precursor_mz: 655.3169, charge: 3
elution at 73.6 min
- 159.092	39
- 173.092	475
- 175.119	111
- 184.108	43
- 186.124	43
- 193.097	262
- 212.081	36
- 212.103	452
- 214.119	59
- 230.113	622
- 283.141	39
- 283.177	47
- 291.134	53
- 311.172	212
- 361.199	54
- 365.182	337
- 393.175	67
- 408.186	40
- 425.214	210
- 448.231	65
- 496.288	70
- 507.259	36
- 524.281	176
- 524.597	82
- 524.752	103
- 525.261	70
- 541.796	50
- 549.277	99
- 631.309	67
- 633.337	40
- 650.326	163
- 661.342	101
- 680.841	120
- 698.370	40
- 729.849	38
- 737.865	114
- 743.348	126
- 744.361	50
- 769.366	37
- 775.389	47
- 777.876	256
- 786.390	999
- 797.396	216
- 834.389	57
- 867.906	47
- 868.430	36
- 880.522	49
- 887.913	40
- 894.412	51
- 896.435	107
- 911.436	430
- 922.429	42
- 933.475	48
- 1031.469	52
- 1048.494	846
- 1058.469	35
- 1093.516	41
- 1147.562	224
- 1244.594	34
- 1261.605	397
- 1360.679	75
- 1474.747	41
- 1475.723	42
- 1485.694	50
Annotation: imm(W) 159.09, b2 173.09, y1 175.12, int NV-CO 186.12, b3-H2O 212.10, int NV 214.12, b3 230.11, int PNV 311.17, y2 361.20, a4 365.18, b4 393.18, int PNVN 425.21, y3 448.23, int PNVNV 524.28, y8 2+ 524.75, y4 549.28, y10 2+ 631.31, y5 650.33, int PNVNVH 661.34, y11 2+ 680.84, y12 2+ 737.87, y13-NH3 2+ 777.88, y13 2+ 786.39, y6 797.40, y15-NH3 2+ 887.91, y7-NH3 894.41, y15 2+ 896.44, y7 911.44, y8-NH3 1031.47, y8 1048.49, y9 1147.56, y10 1261.61, y11 1360.68
Rank 1: TAGYPNVNVHNFTTSWR
How sure: confident
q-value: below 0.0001; Species: Homo sapiens; Neutral mass: 1962.929 Da

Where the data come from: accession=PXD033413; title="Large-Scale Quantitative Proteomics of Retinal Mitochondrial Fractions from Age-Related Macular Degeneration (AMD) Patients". The sample originates from Homo sapiens. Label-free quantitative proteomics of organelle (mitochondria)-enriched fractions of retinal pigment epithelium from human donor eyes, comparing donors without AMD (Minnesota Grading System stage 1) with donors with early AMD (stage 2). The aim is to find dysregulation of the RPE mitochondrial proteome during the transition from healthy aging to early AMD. Sample details: material: retinal pigment epithelium, organelle-enriched fraction; clinical group: no AMD (Minnesota Grading System stage 1). Peptides were generated by digestion with trypsin. Tandem mass spectra were obtained on Orbitrap Fusion Lumos.